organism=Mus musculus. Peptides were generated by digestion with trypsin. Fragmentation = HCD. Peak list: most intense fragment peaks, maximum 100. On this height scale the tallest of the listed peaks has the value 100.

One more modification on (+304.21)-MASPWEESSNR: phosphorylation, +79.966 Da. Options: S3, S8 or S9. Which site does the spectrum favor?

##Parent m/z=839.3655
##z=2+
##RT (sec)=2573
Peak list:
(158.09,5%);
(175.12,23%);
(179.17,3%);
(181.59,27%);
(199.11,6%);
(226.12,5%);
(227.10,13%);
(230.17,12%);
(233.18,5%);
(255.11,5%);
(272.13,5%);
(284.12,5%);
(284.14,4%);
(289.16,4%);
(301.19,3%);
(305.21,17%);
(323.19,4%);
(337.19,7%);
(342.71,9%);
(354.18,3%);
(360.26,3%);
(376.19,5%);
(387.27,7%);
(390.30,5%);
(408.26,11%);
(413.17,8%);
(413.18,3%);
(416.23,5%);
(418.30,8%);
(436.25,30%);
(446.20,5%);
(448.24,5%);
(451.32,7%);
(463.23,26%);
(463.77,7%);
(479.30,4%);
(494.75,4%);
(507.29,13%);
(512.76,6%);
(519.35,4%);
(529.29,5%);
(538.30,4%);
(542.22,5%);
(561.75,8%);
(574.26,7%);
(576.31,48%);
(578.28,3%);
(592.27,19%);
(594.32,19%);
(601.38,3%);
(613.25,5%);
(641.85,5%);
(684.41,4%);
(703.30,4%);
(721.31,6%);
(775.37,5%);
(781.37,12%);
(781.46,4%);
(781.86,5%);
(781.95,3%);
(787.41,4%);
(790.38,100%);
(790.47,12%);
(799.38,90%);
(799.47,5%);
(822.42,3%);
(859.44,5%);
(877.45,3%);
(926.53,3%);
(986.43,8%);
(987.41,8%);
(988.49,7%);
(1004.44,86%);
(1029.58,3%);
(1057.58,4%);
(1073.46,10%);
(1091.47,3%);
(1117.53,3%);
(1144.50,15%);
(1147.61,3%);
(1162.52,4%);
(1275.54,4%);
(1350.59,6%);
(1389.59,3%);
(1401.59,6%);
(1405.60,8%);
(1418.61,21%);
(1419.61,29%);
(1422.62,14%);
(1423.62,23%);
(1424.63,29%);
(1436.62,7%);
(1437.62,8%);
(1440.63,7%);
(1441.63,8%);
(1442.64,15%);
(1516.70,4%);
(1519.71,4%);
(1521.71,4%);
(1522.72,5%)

The ions y4 at 463.23, y5 at 592.27 and y8 at 1004.44 fit S3 and not S8. S3 fits y4 at 463.23, y5 at 592.27 and y8 at 1004.44; the alternative, S9, fails to. The modification sits at S3, so the peptide is (+304.21)-MAS(+79.97)PWEESSNR.

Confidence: high, 99%
Explained peaks: 158.09 -> y1-17; 175.12 -> y1; 272.13 -> y2-17; 284.14 -> int(PW); 289.16 -> y2; 305.21 -> tag ion; 376.19 -> y3; 408.26 -> a1; 413.18 -> int(PWE); 436.25 -> b1; 446.20 -> y4-17; 463.23 -> y4; 479.30 -> a2; 507.29 -> b2; 542.22 -> int(PWEE); 574.26 -> y5-18; 576.31 -> b3-98; 592.27 -> y5; 703.30 -> y6-18; 721.31 -> y6; 790.38 -> prec-98^2+; 859.44 -> b5-98; 986.43 -> y8-18; 987.41 -> y8-17; 988.49 -> b6-98; 1004.44 -> y8; 1073.46 -> y9-98; 1117.53 -> b7-98; 1144.50 -> y10-98